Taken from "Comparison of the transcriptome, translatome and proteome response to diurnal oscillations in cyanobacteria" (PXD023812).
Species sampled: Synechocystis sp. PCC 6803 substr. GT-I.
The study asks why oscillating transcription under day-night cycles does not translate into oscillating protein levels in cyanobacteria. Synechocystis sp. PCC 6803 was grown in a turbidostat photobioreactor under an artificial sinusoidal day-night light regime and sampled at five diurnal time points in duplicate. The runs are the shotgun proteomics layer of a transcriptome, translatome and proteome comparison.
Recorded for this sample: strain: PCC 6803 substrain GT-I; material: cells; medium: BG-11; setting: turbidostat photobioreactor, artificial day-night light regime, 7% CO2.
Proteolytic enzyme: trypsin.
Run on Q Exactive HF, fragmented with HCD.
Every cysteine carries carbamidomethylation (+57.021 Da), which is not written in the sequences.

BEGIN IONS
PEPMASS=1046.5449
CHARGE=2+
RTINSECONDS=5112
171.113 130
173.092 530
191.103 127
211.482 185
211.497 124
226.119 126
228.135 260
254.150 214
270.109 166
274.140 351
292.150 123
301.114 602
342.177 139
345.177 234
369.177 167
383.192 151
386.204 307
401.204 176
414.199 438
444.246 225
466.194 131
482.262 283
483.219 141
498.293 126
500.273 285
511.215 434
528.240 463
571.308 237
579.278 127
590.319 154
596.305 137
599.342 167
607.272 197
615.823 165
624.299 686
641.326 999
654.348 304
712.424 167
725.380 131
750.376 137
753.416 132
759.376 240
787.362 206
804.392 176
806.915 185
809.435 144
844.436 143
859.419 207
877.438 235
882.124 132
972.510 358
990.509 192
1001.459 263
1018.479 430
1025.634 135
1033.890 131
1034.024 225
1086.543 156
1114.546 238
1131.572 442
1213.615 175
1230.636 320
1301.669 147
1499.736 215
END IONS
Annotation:
y2+ +AT 191.10
y3+ +T 292.15
b3+ +ADN 301.11
b4+ +L 414.20
b5+ +N 528.24
b6+ +I 641.33
b7+ +Y 804.39
b9+ +DV 1018.48
b10+ +L 1131.57
b11+ +V 1230.64
b12+ +A 1301.67
y2-H2O+ 173.09
y3-H2O+ 274.14
y4-H2O+ 345.18
y5-H2O+ 444.25
y9-H2O+ 844.44
b5-NH3+ 511.22
b6-NH3+ 624.30
b7-NH3+ 787.36
b9-NH3+ 1001.46
b10-NH3+ 1114.55
b11-NH3+ 1213.62
b14-H2O+ 1499.74
a4+ 386.20
internal-VA 171.11
internal-NL 228.14
internal-NLN 342.18
internal-ADTI 401.20
ID: ADNLNIYDVLVADTIVATAT
Conf.: 0.99
PTMs: none | Molecular formula: C92H150N22O33 | Precursor error: +0.8 ppm | Explained intensity: 58% | Bond coverage: 11 of 19 | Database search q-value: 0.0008 | Neutral mass: 2091.075 Da | Peptide ends: one end was not made by the enzyme | Order taken from the database: A1-N3, D8-V9, D13-A17, A19-T20